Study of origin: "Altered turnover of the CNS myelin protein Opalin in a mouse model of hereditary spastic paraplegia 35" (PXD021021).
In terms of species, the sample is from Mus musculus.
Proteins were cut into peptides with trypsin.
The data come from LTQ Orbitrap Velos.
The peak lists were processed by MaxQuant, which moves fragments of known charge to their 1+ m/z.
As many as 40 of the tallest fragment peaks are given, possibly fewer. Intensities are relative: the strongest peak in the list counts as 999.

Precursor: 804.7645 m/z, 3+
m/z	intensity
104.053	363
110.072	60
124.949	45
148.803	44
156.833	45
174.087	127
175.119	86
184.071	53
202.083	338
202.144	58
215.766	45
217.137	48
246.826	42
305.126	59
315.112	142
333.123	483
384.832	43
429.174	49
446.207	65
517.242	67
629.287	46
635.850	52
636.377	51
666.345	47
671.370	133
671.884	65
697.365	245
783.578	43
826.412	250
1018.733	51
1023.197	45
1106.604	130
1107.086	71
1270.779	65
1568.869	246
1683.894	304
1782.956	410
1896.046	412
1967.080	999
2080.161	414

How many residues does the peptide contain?
It contains 19 residues.

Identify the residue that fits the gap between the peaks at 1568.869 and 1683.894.
The spacing comes out at 115.025. That corresponds to aspartate (D), residue mass 115.027.

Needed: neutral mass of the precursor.
From (m/z − 1.00728) × 3 we get 2411.272 Da.

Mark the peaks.
175.119 -> y1 | 697.365 -> y5 | 826.412 -> y6 | 635.850 -> y8²⁺ | 671.370 -> y9²⁺ | 1568.869 -> y11 | 1683.894 -> y12 | 1782.956 -> y13 | 1896.046 -> y14 | 1967.080 -> y15 | 2080.161 -> y16 | 202.083 -> b2 | 333.123 -> b3 | 446.207 -> b4 | 517.242 -> b5 | 184.071 -> b2-H2O | 315.112 -> b3-H2O | 429.174 -> b4-NH3 | 174.087 -> a2 | 305.126 -> a3 | 104.053 -> imm M

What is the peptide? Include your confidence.
NSMIALVDNLASK[+229.1629]EPYYVR
Match confidence: firm, 99%

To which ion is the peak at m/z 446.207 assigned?
Assignment for m/z 446.207: b4, i.e. the first 4 residues (NSMI), charge 1+.

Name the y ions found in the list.
y1, y5, y6, y8, y9, y11, y12, y13, y14, y15 and y16.

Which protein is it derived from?
Unconventional myosin-Id (Myo1d, Q5SYD0), residues 570 to 588.

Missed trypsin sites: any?
1, namely after K13.